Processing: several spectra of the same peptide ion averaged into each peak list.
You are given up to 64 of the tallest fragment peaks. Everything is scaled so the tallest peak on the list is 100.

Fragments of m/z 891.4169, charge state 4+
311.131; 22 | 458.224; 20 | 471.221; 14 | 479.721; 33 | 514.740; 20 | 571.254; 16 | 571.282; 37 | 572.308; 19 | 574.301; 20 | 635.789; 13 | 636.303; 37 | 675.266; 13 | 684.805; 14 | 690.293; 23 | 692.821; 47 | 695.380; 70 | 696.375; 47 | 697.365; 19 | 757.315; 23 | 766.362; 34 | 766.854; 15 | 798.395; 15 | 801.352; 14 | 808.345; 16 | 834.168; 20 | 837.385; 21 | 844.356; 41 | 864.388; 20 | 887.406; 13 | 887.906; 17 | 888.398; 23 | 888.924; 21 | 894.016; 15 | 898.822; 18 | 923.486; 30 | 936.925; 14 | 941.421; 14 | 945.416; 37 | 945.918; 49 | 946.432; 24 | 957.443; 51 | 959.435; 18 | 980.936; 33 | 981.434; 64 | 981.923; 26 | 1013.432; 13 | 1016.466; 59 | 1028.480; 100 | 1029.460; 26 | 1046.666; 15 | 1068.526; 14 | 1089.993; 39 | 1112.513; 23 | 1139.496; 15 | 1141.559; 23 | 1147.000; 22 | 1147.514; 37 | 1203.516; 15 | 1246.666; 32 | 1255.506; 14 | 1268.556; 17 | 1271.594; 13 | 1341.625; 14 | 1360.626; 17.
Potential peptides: {"DKVDPSDSIALENFAADTFNASEDSDIPSLNHK": "high"}
Chemical formula: C152H232N40O59
Explained intensity: 65%
Backbone bonds with an ion: 17 of 32
Residues the ladder does not order: D1-D4, P5-D7, F19-A21, S22-S25, D26-I27, P28-H32
Fragment ions: {"695.380": "y6", "923.486": "y8", "1341.625": "y12", "887.906": "y16^2", "980.936": "y18^2", "1016.466": "y19^2", "1089.993": "y20^2", "1147.000": "y21^2", "458.224": "b4", "757.315": "b7", "844.356": "b8", "957.443": "b9", "1028.480": "b10", "514.740": "b10^2", "1141.559": "b11", "571.282": "b11^2", "635.789": "b12^2", "692.821": "b13^2", "766.362": "b14^2", "837.385": "b16^2", "945.416": "b18^2", "1139.496": "b32^3", "936.925": "b18-NH3^2", "1268.556": "b24-NH3^2", "696.375": "y6 13C", "766.854": "b14^2 13C", "888.398": "y16^2 13C", "945.918": "b18^2 13C", "946.432": "b18^2 13C2", "981.434": "y18^2 13C", "981.923": "y18^2 13C2", "1147.514": "y21^2 13C"}

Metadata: Species sampled: Zea mays. MS2 fragmentation method: CID.